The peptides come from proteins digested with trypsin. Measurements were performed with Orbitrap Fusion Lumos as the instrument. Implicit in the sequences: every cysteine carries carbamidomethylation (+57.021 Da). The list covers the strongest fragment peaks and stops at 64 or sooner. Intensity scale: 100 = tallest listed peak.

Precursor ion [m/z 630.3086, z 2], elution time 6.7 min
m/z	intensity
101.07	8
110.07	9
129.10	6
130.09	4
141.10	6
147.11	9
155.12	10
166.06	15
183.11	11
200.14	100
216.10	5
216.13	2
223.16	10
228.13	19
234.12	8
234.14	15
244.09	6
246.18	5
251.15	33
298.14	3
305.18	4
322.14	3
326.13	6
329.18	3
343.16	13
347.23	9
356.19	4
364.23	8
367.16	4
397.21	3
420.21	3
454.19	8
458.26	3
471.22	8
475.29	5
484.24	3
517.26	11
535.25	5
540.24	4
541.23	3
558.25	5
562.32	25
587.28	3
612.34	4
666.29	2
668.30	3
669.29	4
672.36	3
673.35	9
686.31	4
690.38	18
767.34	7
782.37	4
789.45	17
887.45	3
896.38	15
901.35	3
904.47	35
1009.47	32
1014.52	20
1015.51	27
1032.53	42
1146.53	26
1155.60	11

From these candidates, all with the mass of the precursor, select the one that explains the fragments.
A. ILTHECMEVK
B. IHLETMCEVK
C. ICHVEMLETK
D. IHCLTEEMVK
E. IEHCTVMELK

B, which is IHLETMCEVK.

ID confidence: 85%
Alternative assignments: IHIETMCEVK, 10%
Explained peaks for the first candidate:
110.07 → immonium H
129.10 → y1-H2O
130.09 → y1-NH3
147.11 → y1
223.16 → a2
246.18 → y2
251.15 → b2
364.23 → b3
535.25 → y4
666.29 → y5
767.34 → y6
896.38 → y7
1009.47 → y8
1146.53 → y9